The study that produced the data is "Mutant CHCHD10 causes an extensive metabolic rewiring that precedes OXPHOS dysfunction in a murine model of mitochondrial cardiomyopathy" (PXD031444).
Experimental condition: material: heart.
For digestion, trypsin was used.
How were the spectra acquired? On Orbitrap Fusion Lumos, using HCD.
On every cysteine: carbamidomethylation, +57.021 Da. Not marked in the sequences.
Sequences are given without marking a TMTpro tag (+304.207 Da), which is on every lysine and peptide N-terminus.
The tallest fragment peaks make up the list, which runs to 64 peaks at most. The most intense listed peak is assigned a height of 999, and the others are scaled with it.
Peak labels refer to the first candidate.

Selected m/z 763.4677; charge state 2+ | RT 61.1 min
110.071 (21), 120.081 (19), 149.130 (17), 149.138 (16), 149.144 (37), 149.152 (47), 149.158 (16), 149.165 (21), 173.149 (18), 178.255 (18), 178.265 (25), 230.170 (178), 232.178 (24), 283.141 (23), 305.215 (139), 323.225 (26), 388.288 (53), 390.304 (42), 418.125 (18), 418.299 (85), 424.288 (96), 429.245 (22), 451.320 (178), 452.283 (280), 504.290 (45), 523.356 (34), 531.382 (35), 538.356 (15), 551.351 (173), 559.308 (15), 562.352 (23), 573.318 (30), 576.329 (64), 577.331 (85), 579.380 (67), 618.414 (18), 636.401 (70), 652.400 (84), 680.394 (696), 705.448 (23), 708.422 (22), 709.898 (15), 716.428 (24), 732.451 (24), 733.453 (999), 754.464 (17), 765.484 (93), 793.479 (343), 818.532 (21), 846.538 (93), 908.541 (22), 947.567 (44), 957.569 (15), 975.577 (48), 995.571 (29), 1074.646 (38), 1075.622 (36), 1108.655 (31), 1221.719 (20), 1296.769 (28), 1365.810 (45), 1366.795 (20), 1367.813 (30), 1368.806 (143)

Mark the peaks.
y1 at 451.320, y2 at 579.380, y3 at 636.401, y4 at 733.453, y5 at 846.538, y6 at 975.577, y7 at 1074.646, b1 at 452.283, b2 at 551.351, b3 at 680.394, b4 at 793.479, y2-NH3 at 562.352, y4-NH3 at 716.428, y6-H2O at 957.569, a1 at 424.288, a2 at 523.356, a3 at 652.400, a4 at 765.484, p-H2O²⁺ at 754.464, int PGQ at 283.141, immonium F at 120.081, cleaved tag at 305.215

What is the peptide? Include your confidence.
1. FVEIPGQK	near certain, 99%

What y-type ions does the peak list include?
y1, y2, y3, y4, y5, y6 and y7.

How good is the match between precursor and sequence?
Theoretical m/z = 763.4653, thus error = +3.1 ppm.

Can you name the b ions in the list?
b1, b2, b3 and b4.